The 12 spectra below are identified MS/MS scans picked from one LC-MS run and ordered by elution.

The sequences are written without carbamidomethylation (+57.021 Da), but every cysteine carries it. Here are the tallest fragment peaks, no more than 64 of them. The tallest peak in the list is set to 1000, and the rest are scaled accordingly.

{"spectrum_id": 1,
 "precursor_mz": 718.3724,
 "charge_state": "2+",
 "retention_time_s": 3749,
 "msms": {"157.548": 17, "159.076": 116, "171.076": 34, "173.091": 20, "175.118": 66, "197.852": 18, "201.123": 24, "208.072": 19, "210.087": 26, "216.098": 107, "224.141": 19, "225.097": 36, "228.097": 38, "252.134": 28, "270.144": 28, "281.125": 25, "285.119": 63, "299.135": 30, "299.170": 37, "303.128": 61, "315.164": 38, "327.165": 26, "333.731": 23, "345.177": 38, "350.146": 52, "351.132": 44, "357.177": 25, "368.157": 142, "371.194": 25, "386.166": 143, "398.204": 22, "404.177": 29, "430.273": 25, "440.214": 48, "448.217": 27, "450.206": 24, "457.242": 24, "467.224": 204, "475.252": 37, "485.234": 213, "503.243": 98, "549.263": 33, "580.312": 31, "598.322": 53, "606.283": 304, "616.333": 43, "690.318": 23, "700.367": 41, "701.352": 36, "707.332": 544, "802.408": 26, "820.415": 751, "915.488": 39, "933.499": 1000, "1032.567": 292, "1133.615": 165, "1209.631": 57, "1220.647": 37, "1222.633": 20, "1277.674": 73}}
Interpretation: SAGSTVIITGTSGER, very strong
PTMs: none
Bond coverage: 11 of 14
Protein: 3-oxoacyl-[acyl-carrier-protein] reductase FabG (fabG, O67610)
Residues: 29-43
Marked peaks: b2 at 159.076, y1 at 175.118, TV internal at 201.123, b3 at 216.098, b4-H2O at 285.119, b4 at 303.128, GSTV internal at 345.177, b5-H2O at 386.166, b5 at 404.177, y4 at 448.217, a6 at 475.252, b6-H2O at 485.234, b6 at 503.243, y5 at 549.263, b7-H2O at 598.322, y6 at 606.283, b7 at 616.333, y7 at 707.332, y8-H2O at 802.408, y8 at 820.415, y9-H2O at 915.488, y9 at 933.499, y10 at 1032.567, y11 at 1133.615, y12 at 1220.647, y13 at 1277.674

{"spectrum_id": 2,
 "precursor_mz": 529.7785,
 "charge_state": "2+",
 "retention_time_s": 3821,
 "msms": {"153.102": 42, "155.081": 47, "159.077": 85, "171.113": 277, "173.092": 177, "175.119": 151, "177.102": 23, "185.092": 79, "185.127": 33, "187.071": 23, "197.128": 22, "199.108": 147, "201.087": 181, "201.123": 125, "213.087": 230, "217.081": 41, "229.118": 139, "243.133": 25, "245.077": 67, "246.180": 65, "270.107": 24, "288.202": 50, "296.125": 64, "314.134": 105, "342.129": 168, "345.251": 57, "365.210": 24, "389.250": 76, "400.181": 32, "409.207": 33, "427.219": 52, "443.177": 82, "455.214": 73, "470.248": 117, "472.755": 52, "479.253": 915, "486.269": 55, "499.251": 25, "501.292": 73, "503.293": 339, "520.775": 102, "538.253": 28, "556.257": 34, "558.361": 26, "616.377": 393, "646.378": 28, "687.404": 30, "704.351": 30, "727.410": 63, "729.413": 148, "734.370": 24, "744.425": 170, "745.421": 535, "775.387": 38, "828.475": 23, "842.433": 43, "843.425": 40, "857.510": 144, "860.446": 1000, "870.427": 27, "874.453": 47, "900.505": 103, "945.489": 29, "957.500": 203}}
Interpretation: TPDELNTLR, very strong
PTMs: none
Bond coverage: 8 of 8
Protein: Small ribosomal subunit protein uS13 (rpsM, O66486)
Residues: 49-57
Marked peaks: a2 at 171.113, y1 at 175.119, PD-CO internal at 185.092, b2 at 199.108, PD internal at 213.087, DE-CO internal at 217.081, EL internal at 243.133, DE internal at 245.077, y2 at 288.202, b3-H2O at 296.125, b3 at 314.134, PDE internal at 342.129, y3 at 389.250, b4 at 443.177, PDEL internal at 455.214, y8-H2O++ at 470.248, y8++ at 479.253, y4-NH3 at 486.269, y4 at 503.293, p-H2O++ at 520.775, b5-H2O at 538.253, b5 at 556.257, y5 at 616.377, y6-H2O at 727.410, y6 at 745.421, y7-H2O at 842.433, y7-NH3 at 843.425, y7 at 860.446, y8 at 957.500

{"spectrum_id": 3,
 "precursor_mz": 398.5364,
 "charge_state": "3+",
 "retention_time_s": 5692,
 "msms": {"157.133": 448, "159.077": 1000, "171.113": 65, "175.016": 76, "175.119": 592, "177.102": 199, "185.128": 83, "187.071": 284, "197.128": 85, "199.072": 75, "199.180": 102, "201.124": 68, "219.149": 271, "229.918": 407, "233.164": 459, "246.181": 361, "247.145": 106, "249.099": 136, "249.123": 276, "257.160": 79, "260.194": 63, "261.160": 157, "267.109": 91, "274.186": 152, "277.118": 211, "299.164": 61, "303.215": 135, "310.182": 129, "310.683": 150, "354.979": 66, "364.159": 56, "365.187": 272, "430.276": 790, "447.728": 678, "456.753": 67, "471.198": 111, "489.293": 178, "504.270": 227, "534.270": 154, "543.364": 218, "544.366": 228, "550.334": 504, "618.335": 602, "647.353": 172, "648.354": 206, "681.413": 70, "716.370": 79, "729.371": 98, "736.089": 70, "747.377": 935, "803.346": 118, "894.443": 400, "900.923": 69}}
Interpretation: DALFEEWKR, very strong
PTMs: none
Bond coverage: 7 of 8
Protein: Uncharacterized protein (aq_199, O66578)
Residues: 225-233
Marked peaks: AL-CO internal at 157.133, a2 at 159.077, y1 at 175.119, AL internal at 185.128, b2 at 187.071, LF-CO internal at 233.164, FE-CO internal at 249.123, LF internal at 261.160, FE internal at 277.118, y2 at 303.215, y5-H2O++ at 365.187, y6++ at 447.728, y3 at 489.293, y7++ at 504.270, y4 at 618.335, y5-H2O at 729.371, y5 at 747.377, y6 at 894.443

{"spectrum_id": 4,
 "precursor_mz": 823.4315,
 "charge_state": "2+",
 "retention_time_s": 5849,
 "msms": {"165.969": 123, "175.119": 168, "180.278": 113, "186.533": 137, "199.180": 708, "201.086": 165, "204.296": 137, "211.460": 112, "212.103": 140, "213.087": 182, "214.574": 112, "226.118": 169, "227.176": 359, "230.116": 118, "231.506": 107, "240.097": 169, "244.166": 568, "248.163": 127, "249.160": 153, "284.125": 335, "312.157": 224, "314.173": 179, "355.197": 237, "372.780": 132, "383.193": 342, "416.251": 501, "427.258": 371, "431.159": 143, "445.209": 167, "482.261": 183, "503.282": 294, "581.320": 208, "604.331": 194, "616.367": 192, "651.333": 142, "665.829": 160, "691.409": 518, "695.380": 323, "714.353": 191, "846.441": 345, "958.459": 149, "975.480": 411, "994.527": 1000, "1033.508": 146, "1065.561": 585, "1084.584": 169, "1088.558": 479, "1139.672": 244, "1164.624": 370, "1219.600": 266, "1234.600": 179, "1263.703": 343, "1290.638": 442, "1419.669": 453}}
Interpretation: LIEAMLENQTSPATK, strong
PTMs: none
Bond coverage: 10 of 14
Protein: AB hydrolase-1 domain-containing protein (aq_327, O66664)
Residues: 135-149
Marked peaks: a2 at 199.180, b2 at 227.176, y2 at 248.163, IEA internal at 314.173, y4 at 416.251, b4 at 427.258, IEAM internal at 445.209, y5 at 503.282, y6 at 604.331, y8 at 846.441, y9-NH3 at 958.459, y9 at 975.480, y10 at 1088.558, y11 at 1219.600, y12 at 1290.638, y13 at 1419.669

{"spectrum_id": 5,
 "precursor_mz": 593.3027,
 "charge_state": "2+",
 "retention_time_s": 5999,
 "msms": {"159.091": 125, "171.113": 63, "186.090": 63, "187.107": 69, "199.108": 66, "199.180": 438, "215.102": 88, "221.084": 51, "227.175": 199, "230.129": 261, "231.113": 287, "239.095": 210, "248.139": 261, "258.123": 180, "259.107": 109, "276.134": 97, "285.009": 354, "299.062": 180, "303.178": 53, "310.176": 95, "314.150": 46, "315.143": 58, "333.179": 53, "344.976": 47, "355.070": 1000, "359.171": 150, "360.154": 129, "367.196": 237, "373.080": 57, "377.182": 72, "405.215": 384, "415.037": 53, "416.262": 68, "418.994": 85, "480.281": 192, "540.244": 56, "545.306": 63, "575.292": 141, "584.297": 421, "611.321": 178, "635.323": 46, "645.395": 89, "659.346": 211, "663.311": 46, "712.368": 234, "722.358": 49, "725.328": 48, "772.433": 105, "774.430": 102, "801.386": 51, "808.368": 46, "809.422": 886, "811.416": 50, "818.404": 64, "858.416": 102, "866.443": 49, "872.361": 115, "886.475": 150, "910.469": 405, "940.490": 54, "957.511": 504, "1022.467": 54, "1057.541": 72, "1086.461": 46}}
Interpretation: QFTPTMLGYK, very strong
PTMs: none
Bond coverage: 8 of 9
Protein: Porin (aq_1862, O67714)
Residues: 212-221
Marked peaks: LG internal at 171.113, TP internal at 199.108, a2 at 248.139, b2-H2O at 258.123, b2-NH3 at 259.107, b2 at 276.134, y2 at 310.176, b3-H2O at 359.171, b3-NH3 at 360.154, y3 at 367.196, b3 at 377.182, y7++ at 405.215, y4 at 480.281, p-H2O++ at 584.297, y5 at 611.321, y6 at 712.368, y7 at 809.422, b8-H2O at 858.416, y8 at 910.469, b9-NH3 at 1022.467, y9 at 1057.541

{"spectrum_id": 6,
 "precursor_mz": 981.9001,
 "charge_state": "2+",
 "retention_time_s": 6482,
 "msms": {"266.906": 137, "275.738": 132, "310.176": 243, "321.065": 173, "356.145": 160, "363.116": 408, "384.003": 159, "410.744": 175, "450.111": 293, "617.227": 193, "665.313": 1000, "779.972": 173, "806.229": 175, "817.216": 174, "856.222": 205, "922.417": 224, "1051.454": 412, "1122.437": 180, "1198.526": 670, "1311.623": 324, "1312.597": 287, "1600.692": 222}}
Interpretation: MACCELFEEQPEEYK, very strong
PTMs: only the fixed ones
Bond coverage: 7 of 14
Protein: Transketolase (tkt, O67642)
Residues: 607-621
Marked peaks: y2 at 310.176, PEE internal at 356.145, b3 at 363.116, CCE internal at 450.111, y5 at 665.313, y7 at 922.417, y8 at 1051.454, y9 at 1198.526, y10 at 1311.623, y12 at 1600.692

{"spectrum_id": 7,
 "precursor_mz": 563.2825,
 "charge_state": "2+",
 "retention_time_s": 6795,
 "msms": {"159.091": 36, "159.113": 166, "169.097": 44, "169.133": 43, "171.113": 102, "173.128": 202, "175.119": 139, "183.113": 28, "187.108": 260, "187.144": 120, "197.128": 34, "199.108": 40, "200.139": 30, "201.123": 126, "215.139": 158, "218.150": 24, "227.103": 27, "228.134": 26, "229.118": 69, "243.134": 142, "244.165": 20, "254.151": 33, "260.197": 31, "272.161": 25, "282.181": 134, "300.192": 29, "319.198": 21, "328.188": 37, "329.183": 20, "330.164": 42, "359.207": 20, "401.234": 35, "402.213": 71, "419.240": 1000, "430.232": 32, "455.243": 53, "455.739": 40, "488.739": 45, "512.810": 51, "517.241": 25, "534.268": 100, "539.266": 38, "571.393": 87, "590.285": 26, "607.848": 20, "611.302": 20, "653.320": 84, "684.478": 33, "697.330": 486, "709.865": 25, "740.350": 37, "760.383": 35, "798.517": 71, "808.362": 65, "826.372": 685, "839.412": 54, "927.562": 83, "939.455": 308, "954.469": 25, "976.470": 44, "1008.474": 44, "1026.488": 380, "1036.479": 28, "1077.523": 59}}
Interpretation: VSIEYDPFR, very strong
PTMs: none
Bond coverage: 7 of 8
Protein: Large ribosomal subunit protein uL2 (rplB, O66434)
Residues: 95-103
Marked peaks: a2 at 159.113, b2-H2O at 169.097, SI-CO internal at 173.128, y1 at 175.119, SI-H2O internal at 183.113, b2 at 187.108, SI internal at 201.123, IE-CO internal at 215.139, IE internal at 243.134, b3-H2O at 282.181, b3 at 300.192, SIE internal at 330.164, y3-NH3 at 402.213, y3 at 419.240, y4-NH3 at 517.241, y4 at 534.268, y5 at 697.330, y6-H2O at 808.362, y6 at 826.372, y7 at 939.455, y8-H2O at 1008.474, y8 at 1026.488

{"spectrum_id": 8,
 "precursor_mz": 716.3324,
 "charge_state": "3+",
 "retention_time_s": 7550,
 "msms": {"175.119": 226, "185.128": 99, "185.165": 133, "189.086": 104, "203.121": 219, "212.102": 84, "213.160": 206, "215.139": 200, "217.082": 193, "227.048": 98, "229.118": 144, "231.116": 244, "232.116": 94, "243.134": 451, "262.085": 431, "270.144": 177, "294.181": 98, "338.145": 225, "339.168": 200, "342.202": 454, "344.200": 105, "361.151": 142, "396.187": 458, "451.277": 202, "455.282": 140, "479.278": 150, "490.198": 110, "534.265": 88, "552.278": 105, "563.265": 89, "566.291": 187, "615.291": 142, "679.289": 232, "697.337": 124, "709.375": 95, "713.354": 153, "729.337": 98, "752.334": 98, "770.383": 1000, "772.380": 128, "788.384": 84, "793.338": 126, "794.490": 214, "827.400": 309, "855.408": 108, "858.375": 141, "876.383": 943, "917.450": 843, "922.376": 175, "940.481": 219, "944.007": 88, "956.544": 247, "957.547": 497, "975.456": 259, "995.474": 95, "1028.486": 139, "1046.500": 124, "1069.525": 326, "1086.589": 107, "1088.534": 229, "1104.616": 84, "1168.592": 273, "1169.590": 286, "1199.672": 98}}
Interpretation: EAHITYGTNNEFGFDYLR, strong
PTMs: none
Bond coverage: 8 of 17
Protein: Protein translocase subunit SecA (secA, O67718)
Residues: 231-248
Marked peaks: y1 at 175.119, b3 at 338.145, b5-H2O at 534.265, b5 at 552.278, y4 at 566.291, b6-H2O at 697.337, y5 at 713.354, y6 at 770.383, b8-H2O at 855.408, y7 at 917.450, y8-H2O at 1028.486, y8 at 1046.500

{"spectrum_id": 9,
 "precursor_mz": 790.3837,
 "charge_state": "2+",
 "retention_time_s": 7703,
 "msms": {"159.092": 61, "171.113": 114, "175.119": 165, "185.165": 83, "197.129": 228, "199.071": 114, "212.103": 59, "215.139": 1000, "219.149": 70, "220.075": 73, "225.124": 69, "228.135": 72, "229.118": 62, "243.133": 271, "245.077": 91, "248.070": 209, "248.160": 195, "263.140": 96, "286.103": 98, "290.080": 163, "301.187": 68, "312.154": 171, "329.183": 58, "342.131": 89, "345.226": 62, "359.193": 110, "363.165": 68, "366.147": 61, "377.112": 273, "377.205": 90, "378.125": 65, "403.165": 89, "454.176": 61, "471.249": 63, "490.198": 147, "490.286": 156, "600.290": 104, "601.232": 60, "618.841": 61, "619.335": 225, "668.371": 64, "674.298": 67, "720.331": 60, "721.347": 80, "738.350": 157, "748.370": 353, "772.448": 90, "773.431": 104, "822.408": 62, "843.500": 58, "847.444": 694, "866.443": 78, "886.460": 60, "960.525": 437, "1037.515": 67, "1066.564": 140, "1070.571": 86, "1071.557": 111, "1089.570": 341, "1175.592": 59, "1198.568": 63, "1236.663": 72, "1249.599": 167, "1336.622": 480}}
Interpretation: EISCEIVEELETK at M+1, very strong
PTMs: only the fixed ones
Bond coverage: 10 of 12
Protein: Ribosomal RNA small subunit methyltransferase E (rsmE, O66552)
Residues: 55-67
Marked peaks: a2 at 215.139, SC-CO internal at 220.075, b2-H2O at 225.124, VE internal at 229.118, b2 at 243.133, SC internal at 248.070, y2 at 248.160, CE internal at 290.080, b3-H2O at 312.154, y3-H2O at 359.193, SCE internal at 377.112, y3 at 377.205, CEI internal at 403.165, EIVE internal at 471.249, b4 at 490.198, y4 at 490.286, b5-H2O at 601.232, y5 at 619.335, y6 at 748.370, y7 at 847.444, y8 at 960.525, y9-H2O at 1071.557, y9 at 1089.570, y10 at 1249.599, y11 at 1336.622

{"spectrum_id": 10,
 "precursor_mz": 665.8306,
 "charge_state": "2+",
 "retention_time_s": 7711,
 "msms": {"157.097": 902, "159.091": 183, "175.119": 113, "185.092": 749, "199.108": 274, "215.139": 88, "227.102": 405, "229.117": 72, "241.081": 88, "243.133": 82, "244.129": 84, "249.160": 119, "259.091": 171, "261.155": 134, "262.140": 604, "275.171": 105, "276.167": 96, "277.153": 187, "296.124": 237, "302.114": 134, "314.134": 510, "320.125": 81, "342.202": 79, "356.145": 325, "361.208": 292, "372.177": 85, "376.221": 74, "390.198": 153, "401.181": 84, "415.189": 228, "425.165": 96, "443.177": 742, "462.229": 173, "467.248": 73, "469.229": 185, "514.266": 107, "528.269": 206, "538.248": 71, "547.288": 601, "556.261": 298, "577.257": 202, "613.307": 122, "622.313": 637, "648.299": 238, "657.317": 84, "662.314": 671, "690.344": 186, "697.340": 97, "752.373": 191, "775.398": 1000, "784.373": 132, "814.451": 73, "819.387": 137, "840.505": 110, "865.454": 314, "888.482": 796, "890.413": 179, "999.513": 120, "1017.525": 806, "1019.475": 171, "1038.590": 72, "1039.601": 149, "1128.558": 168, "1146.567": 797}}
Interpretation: SPEEIIDWVDK, very strong
PTMs: none
Bond coverage: 9 of 10
Protein: NADH-quinone oxidoreductase subunit F (nuoF, O66841)
Residues: 50-60
Marked peaks: a2 at 157.097, W immonium at 159.091, b2 at 185.092, PE-CO internal at 199.108, EI-CO internal at 215.139, PE internal at 227.102, ID internal at 229.117, EE-H2O internal at 241.081, EI internal at 243.133, y2-H2O at 244.129, EE internal at 259.091, y2 at 262.140, b3-H2O at 296.124, DW internal at 302.114, b3 at 314.134, IID internal at 342.202, PEE internal at 356.145, y3 at 361.208, EEI internal at 372.177, DWV internal at 401.181, b4-H2O at 425.165, b4 at 443.177, PEEI internal at 469.229, IDWV internal at 514.266, a5 at 528.269, b5-H2O at 538.248, y4 at 547.288, b5 at 556.261, y10-H2O++ at 613.307, y10++ at 622.313, p-NH3++ at 657.317, y5 at 662.314, PEEIID internal at 697.340, y6 at 775.398, b7 at 784.373, y7 at 888.482, y8-H2O at 999.513, y8 at 1017.525, y9-H2O at 1128.558, y9 at 1146.567

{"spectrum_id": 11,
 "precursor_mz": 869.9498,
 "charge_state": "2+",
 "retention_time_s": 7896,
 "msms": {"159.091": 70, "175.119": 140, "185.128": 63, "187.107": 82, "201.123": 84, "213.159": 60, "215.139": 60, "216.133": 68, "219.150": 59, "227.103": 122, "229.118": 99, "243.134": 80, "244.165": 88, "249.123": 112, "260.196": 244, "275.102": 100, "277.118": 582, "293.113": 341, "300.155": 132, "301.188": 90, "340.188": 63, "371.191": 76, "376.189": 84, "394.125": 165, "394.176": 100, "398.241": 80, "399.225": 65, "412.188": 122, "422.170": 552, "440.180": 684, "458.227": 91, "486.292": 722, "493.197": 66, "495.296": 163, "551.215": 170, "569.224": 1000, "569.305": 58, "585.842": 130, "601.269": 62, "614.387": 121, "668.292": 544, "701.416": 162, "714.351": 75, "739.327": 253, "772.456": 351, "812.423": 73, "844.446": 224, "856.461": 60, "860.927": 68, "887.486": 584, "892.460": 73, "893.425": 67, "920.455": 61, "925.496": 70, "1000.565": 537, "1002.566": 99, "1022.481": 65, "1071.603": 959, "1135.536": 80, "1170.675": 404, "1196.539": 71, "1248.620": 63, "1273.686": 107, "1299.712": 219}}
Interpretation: [Formyl]-YTFEVALDASKPEIK, strong
PTMs: formylation on the N-terminus
Bond coverage: 11 of 14
Protein: Large ribosomal subunit protein uL23 (rplW, O66433)
Residues: 29-43
Marked peaks: AL internal at 185.128, EV-CO internal at 201.123, EI-CO internal at 215.139, SK internal at 216.133, PE internal at 227.103, EV internal at 229.118, EI internal at 243.134, TF internal at 249.123, y2 at 260.196, b2-H2O at 275.102, FE internal at 277.118, b2 at 293.113, EVA internal at 300.155, PEI internal at 340.188, ALDA internal at 371.191, FEV internal at 376.189, VALD internal at 399.225, a3 at 412.188, b3-H2O at 422.170, b3 at 440.180, y4 at 486.292, b4-H2O at 551.215, b4 at 569.224, y11++ at 585.842, y5 at 614.387, b5 at 668.292, y6 at 701.416, b6 at 739.327, y7 at 772.456, y8 at 887.486, y9 at 1000.565, y10 at 1071.603, y11 at 1170.675, y12 at 1299.712

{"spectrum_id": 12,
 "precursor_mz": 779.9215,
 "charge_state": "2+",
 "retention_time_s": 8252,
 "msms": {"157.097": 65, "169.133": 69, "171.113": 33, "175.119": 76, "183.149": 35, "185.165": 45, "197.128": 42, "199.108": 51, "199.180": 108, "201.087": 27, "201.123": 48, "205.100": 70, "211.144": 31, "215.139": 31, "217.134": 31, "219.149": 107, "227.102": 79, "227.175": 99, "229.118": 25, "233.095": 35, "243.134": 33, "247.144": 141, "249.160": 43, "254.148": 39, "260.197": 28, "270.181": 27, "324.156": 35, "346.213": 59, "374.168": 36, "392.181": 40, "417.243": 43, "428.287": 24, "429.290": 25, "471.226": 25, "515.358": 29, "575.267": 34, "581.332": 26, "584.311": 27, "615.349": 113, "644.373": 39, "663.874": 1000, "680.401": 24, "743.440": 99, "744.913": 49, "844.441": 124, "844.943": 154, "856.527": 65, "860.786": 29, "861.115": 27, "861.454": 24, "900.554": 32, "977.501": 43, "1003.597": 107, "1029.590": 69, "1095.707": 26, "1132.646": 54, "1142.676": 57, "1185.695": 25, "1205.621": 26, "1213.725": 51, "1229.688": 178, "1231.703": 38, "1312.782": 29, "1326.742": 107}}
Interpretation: TMPPEFIVQEVLR, very strong
PTMs: none
Bond coverage: 8 of 12
Protein: Ferredoxin oxidoreductase alpha subunit (forA1, O67254)
Residues: 382-394
Marked peaks: y1 at 175.119, PE-CO internal at 199.108, EV-CO internal at 201.123, a2 at 205.100, PE internal at 227.102, EV internal at 229.118, b2 at 233.095, PPE internal at 324.156, PPEF internal at 471.226, PPEFI internal at 584.311, y10++ at 615.349, y5 at 644.373, y11++ at 663.874, y6 at 743.440, y7 at 856.527, y8 at 1003.597, y9 at 1132.646, y10 at 1229.688, y11 at 1326.742

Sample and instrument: Source organism: Aquifex aeolicus. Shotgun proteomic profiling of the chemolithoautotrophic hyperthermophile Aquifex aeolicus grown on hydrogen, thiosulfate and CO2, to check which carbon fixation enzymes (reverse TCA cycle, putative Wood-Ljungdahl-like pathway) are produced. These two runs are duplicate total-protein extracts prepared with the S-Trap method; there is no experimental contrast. Cells lysed, total soluble and membrane proteins solubilised in 5% SDS, trypsin digested on S-Trap micro columns; nano-LC C18 (EASY-spray) on Q Exactive Plus, top-10 data-dependent acquisition, Proteome Discoverer/Sequest search. Conditions of this sample: strain: VF5; material: cells; medium: SME mineral medium with thiosulfate under H2/CO2; time: late exponential phase; extract: total protein extract (5% SDS), S-Trap digestion. enzyme=trypsin. The spectra were recorded with HCD fragmentation.